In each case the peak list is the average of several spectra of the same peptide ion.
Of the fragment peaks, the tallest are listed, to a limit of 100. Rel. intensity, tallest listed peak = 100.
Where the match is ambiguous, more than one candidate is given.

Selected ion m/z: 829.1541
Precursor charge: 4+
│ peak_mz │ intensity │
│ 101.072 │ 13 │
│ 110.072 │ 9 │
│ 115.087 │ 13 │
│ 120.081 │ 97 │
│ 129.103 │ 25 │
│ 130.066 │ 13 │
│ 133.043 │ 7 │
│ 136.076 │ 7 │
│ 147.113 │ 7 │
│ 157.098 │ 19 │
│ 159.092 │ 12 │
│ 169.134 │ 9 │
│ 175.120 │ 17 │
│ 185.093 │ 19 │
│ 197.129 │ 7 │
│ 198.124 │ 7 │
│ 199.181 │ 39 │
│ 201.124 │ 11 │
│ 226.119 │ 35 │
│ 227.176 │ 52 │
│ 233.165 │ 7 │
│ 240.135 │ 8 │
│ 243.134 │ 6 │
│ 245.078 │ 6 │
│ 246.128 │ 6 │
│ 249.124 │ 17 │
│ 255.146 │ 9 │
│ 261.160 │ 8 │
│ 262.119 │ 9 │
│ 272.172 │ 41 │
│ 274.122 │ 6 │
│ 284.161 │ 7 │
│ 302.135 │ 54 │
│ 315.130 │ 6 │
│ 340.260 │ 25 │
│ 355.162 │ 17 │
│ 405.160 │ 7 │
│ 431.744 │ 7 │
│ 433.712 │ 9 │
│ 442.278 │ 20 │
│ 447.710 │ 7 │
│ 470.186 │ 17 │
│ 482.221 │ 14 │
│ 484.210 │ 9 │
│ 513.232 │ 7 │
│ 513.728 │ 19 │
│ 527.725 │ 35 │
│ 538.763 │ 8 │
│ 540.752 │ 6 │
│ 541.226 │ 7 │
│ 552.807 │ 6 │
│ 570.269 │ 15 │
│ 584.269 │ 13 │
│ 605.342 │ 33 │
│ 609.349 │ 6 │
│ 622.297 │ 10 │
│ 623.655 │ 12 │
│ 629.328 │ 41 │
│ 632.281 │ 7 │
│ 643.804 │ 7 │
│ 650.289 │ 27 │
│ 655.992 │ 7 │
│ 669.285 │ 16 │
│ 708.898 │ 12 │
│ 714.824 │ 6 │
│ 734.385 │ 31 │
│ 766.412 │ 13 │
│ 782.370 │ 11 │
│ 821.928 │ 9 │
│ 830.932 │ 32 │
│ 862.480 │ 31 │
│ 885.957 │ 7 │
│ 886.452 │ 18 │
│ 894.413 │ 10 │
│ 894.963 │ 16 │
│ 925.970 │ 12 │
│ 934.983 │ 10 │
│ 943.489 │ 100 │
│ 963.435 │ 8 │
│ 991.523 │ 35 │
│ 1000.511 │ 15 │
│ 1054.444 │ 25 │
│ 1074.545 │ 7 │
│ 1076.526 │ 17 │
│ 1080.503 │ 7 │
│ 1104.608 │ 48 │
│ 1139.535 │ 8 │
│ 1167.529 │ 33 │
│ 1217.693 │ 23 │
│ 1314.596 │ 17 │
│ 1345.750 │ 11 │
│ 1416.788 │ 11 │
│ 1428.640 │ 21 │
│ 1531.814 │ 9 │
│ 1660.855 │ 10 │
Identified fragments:
- 101.072: immonium Q
- 110.072: immonium H
- 120.081: immonium F
- 133.043: immonium C(cam)
- 136.076: immonium Y
- 157.098: a2
- 169.134: int. PV-CO
- 175.120: y1
- 185.093: b2
- 197.129: int. PV
- 198.124: int. PQ-CO
- 199.181: int. IL-CO
- 226.119: int. PQ
- 227.176: int. IL
- 233.165: int. LF-CO
- 243.134: int. LE
- 245.078: int. ED
- 246.128: int. C[Carbamidomethyl]L-CO
- 255.146: y2-NH3
- 261.160: int. LF
- 262.119: int. FN
- 272.172: y2
- 274.122: int. C[Carbamidomethyl]L
- 284.161: b3
- 315.130: int. DAQ
- 355.162: int. PQE
- 405.160: int. PFC[Carbamidomethyl]
- 431.744: y7(2+)
- 442.278: y4
- 447.710: b8(2+)
- 470.186: int. PQED
- 513.232: b5
- 527.725: b9(2+)
- 541.226: int. PQEDA
- 552.807: y9(2+)
- 584.269: b10(2+)
- 605.342: y5
- 609.349: y10(2+)
- 622.297: a6
- 629.328: y16(3+)
- 632.281: b6-H2O
- 650.289: b6
- 669.285: int. PQEDAQ
- 708.898: y12(2+)
- 714.824: b12(2+)
- 734.385: y6
- 766.412: y13(2+)
- 821.928: y14-H2O(2+)
- 830.932: y14(2+)
- 862.480: y7
- 885.957: y15-H2O(2+)
- 886.452: y15-NH3(2+)
- 894.413: b8
- 894.963: y15(2+)
- 934.983: y16-NH3(2+)
- 943.489: y16(2+)
- 991.523: y8
- 1000.511: y17(2+)
- 1054.444: b9
- 1104.608: y9
- 1139.535: a10
- 1167.529: b10
- 1217.693: y10
- 1314.596: b11
- 1345.750: y11
- 1416.788: y12
- 1428.640: b12
- 1531.814: y13
- 1660.855: y14
Match: SPVNDHPFC[Carbamidomethyl]LFNPQEDAQILEKEYGIPR
Confidence: secure
PTMs: carbamidomethylation on C9
Elemental formula: C148H221N39O46S
Calculated mass: 3312.5874 Da
Protein match: Serine/threonine kinase YeaG (yeaG, P0ACY3)
Order taken from the database: S1-P2, N4-D5, P7-F8, G25-I26

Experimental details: Sample: Escherichia coli. Peptides were fragmented with HCD.